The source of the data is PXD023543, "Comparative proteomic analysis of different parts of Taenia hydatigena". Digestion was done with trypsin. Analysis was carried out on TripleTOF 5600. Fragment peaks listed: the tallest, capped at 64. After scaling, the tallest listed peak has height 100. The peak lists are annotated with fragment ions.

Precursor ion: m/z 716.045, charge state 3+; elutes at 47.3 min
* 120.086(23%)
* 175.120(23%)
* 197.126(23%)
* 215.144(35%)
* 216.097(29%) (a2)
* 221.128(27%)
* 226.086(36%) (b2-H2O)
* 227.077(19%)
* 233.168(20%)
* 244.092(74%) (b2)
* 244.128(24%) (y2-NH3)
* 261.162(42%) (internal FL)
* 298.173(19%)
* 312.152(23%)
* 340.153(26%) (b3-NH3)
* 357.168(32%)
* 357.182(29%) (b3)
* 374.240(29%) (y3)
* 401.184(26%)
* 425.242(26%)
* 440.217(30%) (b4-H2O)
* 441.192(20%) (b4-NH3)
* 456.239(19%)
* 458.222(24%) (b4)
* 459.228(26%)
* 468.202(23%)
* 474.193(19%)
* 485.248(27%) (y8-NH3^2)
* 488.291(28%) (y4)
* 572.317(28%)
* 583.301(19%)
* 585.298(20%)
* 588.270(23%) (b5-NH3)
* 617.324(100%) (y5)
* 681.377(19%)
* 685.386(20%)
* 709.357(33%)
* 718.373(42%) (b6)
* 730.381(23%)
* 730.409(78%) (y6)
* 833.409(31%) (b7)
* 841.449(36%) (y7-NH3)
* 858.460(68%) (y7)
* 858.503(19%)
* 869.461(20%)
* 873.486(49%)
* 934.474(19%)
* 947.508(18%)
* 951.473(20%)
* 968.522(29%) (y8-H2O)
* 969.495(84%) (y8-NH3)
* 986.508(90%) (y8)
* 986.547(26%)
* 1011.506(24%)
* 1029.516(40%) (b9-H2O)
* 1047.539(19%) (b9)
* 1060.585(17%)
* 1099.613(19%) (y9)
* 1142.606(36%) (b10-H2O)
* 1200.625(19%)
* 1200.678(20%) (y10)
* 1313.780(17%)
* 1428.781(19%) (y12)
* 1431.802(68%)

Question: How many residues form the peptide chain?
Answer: 18 residues long.

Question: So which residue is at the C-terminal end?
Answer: It is lysine (K).

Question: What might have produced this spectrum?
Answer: NELTFLDLTIQQIENLNK
Assignment confidence: good

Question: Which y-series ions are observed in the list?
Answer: y3, y4, y5, y6, y7, y8, y9, y10 and y12.

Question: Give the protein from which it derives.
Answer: UTP--glucose-1-phosphate uridylyltransferase (TcWFU_004694, A0ABR4QRE8, Taenia crassiceps), residues 146 to 163; it is shared, with other genes numbering 2.

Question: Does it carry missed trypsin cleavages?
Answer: None.

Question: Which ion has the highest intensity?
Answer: The ion at m/z 617.324 is y5, corresponding to the last 5 residues (ENLNK), charge 1+.